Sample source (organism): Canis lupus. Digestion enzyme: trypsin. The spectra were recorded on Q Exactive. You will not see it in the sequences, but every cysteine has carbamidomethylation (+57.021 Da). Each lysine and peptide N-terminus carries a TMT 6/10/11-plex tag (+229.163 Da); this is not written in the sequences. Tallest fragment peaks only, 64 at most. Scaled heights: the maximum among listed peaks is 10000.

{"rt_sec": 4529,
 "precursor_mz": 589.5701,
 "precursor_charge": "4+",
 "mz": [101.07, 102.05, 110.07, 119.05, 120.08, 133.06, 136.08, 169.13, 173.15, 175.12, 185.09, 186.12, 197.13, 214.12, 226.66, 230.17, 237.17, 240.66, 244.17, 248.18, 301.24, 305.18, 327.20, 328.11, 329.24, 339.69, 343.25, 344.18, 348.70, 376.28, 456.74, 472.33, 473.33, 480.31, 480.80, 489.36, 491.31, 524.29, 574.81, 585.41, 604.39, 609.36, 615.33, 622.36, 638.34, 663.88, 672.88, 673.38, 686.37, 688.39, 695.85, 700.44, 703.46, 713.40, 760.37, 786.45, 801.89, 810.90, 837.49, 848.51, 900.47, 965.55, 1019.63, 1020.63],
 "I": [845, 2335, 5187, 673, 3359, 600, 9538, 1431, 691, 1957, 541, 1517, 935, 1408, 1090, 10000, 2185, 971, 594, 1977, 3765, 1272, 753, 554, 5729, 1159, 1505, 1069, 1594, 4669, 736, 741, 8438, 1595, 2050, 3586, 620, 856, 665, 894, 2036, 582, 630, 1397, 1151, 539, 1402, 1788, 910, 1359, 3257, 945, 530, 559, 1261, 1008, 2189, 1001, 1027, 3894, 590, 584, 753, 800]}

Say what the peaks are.
230.17 (whole tag), 136.08 (Imm-Y), 110.07 (Imm-H), 120.08 (Imm-F), 695.85 (b10++), 102.05 (Imm-E), 175.12 (y1+), 480.31 (b2+), 348.70 (b4++), 343.25 (b1+), 305.18 (b3++), 339.69 (b4-H2O++), 837.49 (y7+), 240.66 (b2++), 700.44 (y6+), 585.41 (y5+), 101.07 (Imm-Q), 472.33 (y4+), 456.74 (b6-H2O++), 615.33 (y10++), 965.55 (y8+), 609.36 (b3+), 713.40 (y12++)

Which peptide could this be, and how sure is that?
LHESFSPVTYQHDLALLR, 0.99

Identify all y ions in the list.
y1, y4, y5, y6, y7, y8, y10 and y12.

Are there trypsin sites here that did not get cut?
No, none.

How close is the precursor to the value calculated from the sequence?
The theoretical value, m/z 589.5719, yields a relative error of -3.1 ppm.